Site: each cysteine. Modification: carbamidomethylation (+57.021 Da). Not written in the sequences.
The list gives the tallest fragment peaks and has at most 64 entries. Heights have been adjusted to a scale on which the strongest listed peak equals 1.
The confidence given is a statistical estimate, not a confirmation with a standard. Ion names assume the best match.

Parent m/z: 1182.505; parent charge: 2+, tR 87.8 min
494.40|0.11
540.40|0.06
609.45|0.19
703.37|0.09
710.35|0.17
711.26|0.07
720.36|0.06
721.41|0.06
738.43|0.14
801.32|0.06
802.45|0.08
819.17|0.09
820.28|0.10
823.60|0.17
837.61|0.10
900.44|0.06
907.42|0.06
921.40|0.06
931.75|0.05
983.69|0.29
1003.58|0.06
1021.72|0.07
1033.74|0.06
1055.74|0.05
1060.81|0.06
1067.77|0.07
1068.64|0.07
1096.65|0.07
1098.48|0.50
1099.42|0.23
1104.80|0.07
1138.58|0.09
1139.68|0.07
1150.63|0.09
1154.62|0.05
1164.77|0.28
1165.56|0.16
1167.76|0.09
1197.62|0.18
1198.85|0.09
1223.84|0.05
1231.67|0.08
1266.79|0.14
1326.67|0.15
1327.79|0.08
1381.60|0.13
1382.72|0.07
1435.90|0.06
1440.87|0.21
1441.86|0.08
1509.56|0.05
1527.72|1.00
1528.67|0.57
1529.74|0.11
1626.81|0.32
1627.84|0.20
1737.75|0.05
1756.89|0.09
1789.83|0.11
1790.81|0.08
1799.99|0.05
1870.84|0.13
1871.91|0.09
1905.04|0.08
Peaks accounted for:
1527.72	y13
1528.67	y13 isotope
1098.48	y9
1626.81	y14
983.69	y8
1099.42	y9 isotope
1440.87	y12
1627.84	y14 isotope
609.45	y5
1197.62	y10
823.60	y7
710.35	y6 or a8
1326.67	y11
738.43	b8
1266.79	b13
1381.60	b14
1870.84	b18
1789.83	y15
494.40	y4
820.28	b9-NH3
837.61	b9
1167.76	b12
1150.63	b12-NH3
1871.91	b18 isotope
1327.79	y11 isotope
1790.81	y15 isotope
1441.86	y12 isotope
1382.72	b14 isotope
907.42	b10-NH3
721.41	b8-NH3
720.36	b8-H2O
1737.75	b17-H2O
Putative peptide: SSASGANYVSNEVDCLTDFEAK (90%)
Molecular formula: C98H150N26O40S
Calculated mass: 2363.0223 Da
Matched intensity: 70%
Cleavages seen: 11 of 21
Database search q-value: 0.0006
Cleavage: one end was not made by the enzyme

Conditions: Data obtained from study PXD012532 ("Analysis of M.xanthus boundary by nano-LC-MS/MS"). The sample was taken from Myxococcus xanthus DK 1622. The sample: strain: DK1622; material: colony cells from interaction zone; medium: CTT agar (1.5%); pairing: wild type with wild type (non-boundary); genotype: wild type. Peptides were generated by digestion with trypsin. Which instrument and fragmentation? LTQ Orbitrap Velos and CID. The fragment scans are low resolution (about ±0.5 m/z).